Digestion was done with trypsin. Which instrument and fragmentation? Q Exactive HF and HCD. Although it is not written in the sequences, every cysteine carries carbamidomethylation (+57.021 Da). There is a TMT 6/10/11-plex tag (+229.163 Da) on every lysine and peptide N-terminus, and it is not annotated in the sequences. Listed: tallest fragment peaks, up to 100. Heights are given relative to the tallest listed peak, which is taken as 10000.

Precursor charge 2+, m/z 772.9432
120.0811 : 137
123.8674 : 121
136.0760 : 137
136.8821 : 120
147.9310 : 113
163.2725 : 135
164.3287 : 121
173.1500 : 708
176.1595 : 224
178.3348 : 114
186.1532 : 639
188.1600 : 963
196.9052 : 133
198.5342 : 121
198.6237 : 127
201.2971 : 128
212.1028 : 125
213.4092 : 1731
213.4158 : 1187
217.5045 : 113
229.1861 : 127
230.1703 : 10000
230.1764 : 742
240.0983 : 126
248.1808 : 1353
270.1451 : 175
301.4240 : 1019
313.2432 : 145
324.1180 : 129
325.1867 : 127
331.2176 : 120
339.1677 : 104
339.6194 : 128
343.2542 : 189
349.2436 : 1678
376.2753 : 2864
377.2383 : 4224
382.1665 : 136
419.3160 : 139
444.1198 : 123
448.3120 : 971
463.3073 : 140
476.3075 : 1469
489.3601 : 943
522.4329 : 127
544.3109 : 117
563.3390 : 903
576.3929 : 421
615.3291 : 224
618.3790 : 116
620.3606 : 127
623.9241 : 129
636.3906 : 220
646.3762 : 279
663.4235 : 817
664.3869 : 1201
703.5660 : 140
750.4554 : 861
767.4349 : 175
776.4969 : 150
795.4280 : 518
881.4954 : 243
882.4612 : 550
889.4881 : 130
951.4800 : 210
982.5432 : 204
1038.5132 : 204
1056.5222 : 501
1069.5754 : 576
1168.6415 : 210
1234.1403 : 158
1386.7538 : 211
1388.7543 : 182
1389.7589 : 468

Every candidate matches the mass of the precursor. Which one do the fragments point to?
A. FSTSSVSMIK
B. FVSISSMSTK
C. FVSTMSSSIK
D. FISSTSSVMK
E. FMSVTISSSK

C.

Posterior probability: 0.99
Interpreted peaks: 230.1703 cleaved tag, 377.2383 b1, 376.2753 y1, 349.2436 a1, 476.3075 b2, 664.3869 b4, 448.3120 a2, 489.3601 y2, 563.3390 b3, 750.4554 y5, 663.4235 y4, 1069.5754 y8, 882.4612 b6, 795.4280 b5, 1056.5222 b8, 576.3929 y3, 646.3762 b4-H2O, 881.4954 y6, 636.3906 a4, 951.4800 b7-H2O, 1168.6415 y9, 1038.5132 b8-H2O, 982.5432 y7, 767.4349 a5, 120.0811 immonium F